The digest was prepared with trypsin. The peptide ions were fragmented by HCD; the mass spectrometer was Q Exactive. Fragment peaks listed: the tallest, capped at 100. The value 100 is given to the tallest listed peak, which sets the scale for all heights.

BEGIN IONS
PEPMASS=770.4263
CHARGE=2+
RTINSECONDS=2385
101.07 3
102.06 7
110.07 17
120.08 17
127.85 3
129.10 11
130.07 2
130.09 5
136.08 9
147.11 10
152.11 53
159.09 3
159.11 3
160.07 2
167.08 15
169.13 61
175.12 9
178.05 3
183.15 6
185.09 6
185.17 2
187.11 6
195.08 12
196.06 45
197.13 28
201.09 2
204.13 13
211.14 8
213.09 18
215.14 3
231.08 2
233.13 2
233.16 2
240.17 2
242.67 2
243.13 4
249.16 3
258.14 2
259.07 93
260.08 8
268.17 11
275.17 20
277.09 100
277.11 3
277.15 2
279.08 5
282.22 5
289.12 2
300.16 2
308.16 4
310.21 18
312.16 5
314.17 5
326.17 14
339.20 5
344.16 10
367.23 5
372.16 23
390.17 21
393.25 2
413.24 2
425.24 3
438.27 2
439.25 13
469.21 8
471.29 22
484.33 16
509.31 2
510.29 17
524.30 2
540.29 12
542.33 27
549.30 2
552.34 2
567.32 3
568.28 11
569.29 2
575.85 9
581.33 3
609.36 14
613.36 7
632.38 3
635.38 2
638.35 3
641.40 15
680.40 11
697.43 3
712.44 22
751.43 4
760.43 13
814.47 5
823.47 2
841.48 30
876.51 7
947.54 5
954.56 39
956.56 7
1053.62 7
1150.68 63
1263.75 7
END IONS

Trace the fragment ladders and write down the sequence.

The precursor at m/z 770.4263, charge 2+, has a neutral mass of 1538.838 Da.

y series | from C-terminus | start H2O + H+ (19.018):
y1 147.11: +128.09 = K
y2 204.13: +57.02 = G
y3 275.17: +71.04 = A
y ion 471.29: +196.12 = a gap (could be P + V, in either order)
y ion 542.33: +71.04 = A
y ion 641.40: +99.07 = V
y ion 712.44: +71.04 = A
y ion 841.48: +129.04 = E
y ion 954.56: +113.08 = L/I
y ion 1053.62: +99.06 = V
y ion 1150.68: +97.06 = P
Subtract the last y ion from the whole peptide (MH+): 389.17 = a gap (residues unknown)

The b ladder begins at 1.007 (a proton) and is read from the N-terminus:
b2 277.09: +276.08 = a gap (could be E + M(+15.99), in either order)
b3 390.17: +113.08 = L/I

Sequence with mass gaps: <gap 276.08>LPVLEAVA<gap 196.12>AGK. Read L as L or I.

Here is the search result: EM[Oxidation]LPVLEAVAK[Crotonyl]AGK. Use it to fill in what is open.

276.08 Da is EM[Oxidation], whose residues add up to 276.078.
196.12 Da is K[Crotonyl], whose residues add up to 196.121.
Its calculated mass is 1538.838 Da, and the precursor gives 1538.838.

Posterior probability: 90%
Explained peaks:
- a1, 102.06
- y1-H2O, 129.10
- y1-NH3, 130.09
- y1, 147.11
- int. PV-CO, 169.13
- int. LP-CO, 183.15
- y2-NH3, 187.11
- int. PV, 197.13
- int. EA, 201.09
- y2, 204.13
- int. LP, 211.14
- b2-CH4SO, 213.09
- int. LE-CO, 215.14
- int. AK[Crotonyl]-CO, 240.17
- int. LE, 243.13
- y3-NH3, 258.14
- b2-H2O, 259.07
- int. AK[Crotonyl], 268.17
- y3, 275.17
- b2, 277.09
- int. EAV, 300.16
- int. LPV, 310.21
- b3-CH4SO, 326.17
- int. AK[Crotonyl]A, 339.20
- int. VAK[Crotonyl], 367.23
- b3-H2O, 372.16
- b3, 390.17
- int. VLEA, 413.24
- int. AVAK[Crotonyl], 438.27
- int. PVLE, 439.25
- b4-H2O, 469.21
- y4, 471.29
- int. PVLEA, 510.29
- y5, 542.33
- b5-H2O, 568.28
- y11^2, 575.85
- int. PVLEAV, 609.36
- y12^2, 632.38
- b6-CH4SO, 635.38
- y6, 641.40
- y7, 712.44
- y8-H2O, 823.47
- y8, 841.48
- y9, 954.56
- y10, 1053.62
- y11, 1150.68